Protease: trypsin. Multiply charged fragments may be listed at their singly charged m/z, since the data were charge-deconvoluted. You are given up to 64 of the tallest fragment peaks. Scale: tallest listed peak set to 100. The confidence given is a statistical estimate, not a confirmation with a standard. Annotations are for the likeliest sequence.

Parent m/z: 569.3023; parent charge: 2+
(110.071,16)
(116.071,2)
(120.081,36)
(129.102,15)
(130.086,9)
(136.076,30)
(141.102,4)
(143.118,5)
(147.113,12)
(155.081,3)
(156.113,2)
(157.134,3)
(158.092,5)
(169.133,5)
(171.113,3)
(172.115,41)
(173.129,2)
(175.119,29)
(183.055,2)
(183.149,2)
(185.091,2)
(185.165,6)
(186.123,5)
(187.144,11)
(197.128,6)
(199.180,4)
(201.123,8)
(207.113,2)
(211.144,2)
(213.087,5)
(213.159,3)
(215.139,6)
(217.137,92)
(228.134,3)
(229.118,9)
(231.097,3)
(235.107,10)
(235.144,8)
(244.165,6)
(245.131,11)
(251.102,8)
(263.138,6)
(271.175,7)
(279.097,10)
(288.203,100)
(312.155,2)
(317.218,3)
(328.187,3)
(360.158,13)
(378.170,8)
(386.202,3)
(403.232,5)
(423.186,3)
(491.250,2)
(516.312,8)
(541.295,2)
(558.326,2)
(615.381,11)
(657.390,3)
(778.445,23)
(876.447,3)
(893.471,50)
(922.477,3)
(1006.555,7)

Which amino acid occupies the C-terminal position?
Arginine, R.

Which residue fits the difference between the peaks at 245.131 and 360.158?
The gap equals 115.027 and corresponds to aspartate (D), which has a residue mass of 115.027.

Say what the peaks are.
y1 at 175.119, y2 at 288.203, y3 at 403.232, y4 at 516.312, y5 at 615.381, y6 at 778.445, y7 at 893.471, y8 at 1006.555, b2 at 245.131, b3 at 360.158, y1-NH3 at 158.092, y2-NH3 at 271.175, y3-NH3 at 386.202, y7-NH3 at 876.447, a2 at 217.137, int. VI-CO at 185.165, int. ID-CO at 201.123, int. VI at 213.159, int. ID at 229.118, int. YV-CO at 235.144, int. DY-CO at 251.102, int. YV at 263.138, int. DY at 279.097, int. VID at 328.187, int. IDYV at 491.250, immonium Y at 136.076

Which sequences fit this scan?
MIDYVIDIR
ID confidence: 90%
Alternative assignments: MIDYVLDIR [5%]
I/L variants: identical fragment masses.

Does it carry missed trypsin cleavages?
Count: 0.

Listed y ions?
y1, y2, y3, y4, y5, y6, y7 and y8.

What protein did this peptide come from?
Eukaryotic translation initiation factor 3 subunit E (SFRICE_000080, A0A2H1X346, Spodoptera frugiperda), residues 52 to 60 (not unique: other genes encoding it, 3).

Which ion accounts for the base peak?
That peak, m/z 288.203, is y2: the last 2 residues (IR), charge 1+.